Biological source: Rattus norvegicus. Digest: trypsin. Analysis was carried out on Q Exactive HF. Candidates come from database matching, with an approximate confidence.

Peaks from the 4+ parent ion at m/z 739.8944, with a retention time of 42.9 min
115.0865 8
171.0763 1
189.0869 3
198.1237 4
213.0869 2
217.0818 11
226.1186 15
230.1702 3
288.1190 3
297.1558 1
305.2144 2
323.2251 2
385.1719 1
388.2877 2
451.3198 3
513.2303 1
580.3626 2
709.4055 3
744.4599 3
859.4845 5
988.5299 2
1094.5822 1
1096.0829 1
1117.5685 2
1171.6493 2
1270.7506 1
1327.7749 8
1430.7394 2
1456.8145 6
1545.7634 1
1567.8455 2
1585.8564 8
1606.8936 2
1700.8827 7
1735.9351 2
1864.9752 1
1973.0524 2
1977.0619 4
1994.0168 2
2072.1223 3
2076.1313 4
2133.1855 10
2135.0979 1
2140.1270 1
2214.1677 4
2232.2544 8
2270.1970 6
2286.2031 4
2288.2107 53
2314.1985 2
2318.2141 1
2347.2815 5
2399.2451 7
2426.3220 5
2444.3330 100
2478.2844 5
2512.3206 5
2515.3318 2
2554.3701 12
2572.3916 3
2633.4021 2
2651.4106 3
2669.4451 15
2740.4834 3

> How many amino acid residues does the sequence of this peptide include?
It contains 18 residues.

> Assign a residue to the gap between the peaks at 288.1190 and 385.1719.
Gap of 97.0529 observed, consistent with residue mass 97.0528 for proline (P).

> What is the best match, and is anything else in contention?
TDAPQPDVK[TMTpro]DEEGK[TMTpro]EEEK[TMTpro]
Match confidence: 99%

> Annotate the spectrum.
mz,ion
189.0869,a2
198.1237,internal-PQ-CO
213.0869,internal-PD
217.0818,b2
226.1186,internal-PQ
288.1190,b3
297.1558,internal-APQ
305.2144,intact tag
385.1719,b4
451.3198,y1
513.2303,b5
580.3626,y2
709.4055,y3
744.4599,internal-PDVK[TMTpro]
859.4845,internal-PDVK[TMTpro]D
988.5299,internal-PDVK[TMTpro]DE
1270.7506,y5
1327.7749,y6
1456.8145,y7
1567.8455,y8-H2O
1585.8564,y8
1700.8827,y9
2133.1855,y10
2232.2544,y11
2347.2815,y12
2426.3220,y13-H2O
2444.3330,y13
2554.3701,y14-H2O
2572.3916,y14
2669.4451,y15
2740.4834,y16